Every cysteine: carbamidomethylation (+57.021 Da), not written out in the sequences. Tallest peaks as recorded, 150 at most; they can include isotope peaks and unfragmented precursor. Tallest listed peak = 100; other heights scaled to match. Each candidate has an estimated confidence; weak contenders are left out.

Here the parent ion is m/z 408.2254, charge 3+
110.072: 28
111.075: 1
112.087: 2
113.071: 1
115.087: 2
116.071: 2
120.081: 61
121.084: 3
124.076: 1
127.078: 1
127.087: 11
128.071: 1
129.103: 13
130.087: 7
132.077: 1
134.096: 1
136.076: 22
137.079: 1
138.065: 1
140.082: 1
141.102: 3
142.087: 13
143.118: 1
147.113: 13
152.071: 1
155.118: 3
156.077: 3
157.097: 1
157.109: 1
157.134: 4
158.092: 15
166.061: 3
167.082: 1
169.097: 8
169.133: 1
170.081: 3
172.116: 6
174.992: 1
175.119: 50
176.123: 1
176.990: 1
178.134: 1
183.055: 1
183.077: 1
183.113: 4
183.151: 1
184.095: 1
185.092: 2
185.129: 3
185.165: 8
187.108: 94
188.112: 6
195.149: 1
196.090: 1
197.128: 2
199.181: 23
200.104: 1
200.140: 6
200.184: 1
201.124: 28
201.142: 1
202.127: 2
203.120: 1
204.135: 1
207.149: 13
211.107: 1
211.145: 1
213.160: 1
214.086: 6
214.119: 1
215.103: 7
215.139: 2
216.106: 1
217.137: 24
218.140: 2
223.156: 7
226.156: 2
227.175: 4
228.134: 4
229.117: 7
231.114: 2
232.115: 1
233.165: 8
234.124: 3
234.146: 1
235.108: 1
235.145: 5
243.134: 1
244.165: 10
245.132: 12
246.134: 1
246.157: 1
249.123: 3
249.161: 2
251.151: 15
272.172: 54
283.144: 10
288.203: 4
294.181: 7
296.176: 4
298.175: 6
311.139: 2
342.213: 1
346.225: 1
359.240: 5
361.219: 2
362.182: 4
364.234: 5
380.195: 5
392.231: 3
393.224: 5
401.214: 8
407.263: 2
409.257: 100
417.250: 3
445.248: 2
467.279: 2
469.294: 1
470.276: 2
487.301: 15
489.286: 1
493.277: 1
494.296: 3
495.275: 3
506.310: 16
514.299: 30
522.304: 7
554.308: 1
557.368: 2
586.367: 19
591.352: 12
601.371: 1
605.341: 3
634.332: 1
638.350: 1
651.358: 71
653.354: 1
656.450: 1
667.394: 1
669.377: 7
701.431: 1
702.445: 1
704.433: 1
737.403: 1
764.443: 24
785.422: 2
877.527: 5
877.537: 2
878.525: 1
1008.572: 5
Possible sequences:
1) DVMLLHIEPR (prob. 99%)
Chemical formula: C54H91N15O15S | Precursor mass error: +0.3 ppm | Explained intensity: 47% | Bonds covered: 8 of 9 | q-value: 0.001 | Precursor neutral mass: 1221.654 Da | Residues the ladder does not order: D1-V2
Assignments: 110.072 immonium H, 111.075 immonium H+i, 112.087 immonium R-NH3, 157.109 y1-H2O, 158.092 y1-NH3, 175.119 y1, 176.123 y1+i, 187.108 a2, 188.112 a2+i, 199.181 int LL-CO, 200.184 int LL-CO+i, 215.103 b2, 215.139 int IE-CO, 216.106 b2+i, 217.137 int ML-CO, 218.140 int ML-CO+i, 223.156 int LH-CO, 227.175 int LL, 243.134 int IE, 245.132 int ML, 246.134 int ML+i, 251.151 int LH, 272.172 y2, 362.182 int HIE-H2O, 364.234 int LLH, 380.195 int HIE, 401.214 y3, 493.277 int LHIE, 495.275 int MLLH, 514.299 y4, 634.332 y5-NH3, 651.358 y5, 764.443 y6, 877.527 y7, 878.525 y7+i, 1008.572 y8

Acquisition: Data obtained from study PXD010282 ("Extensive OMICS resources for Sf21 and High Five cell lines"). The study's record names Spodoptera frugiperda and Trichoplusia ni. Conditions of this sample: strain: Sf21; material: cells; extract: tryptic peptides, high pH reversed-phase prefractionated; method: MaxQuant Andromeda peak list, HCD FTMS. Peptides were generated by digestion with trypsin. Multiply charged fragments may be listed at their singly charged m/z, since the data were charge-deconvoluted.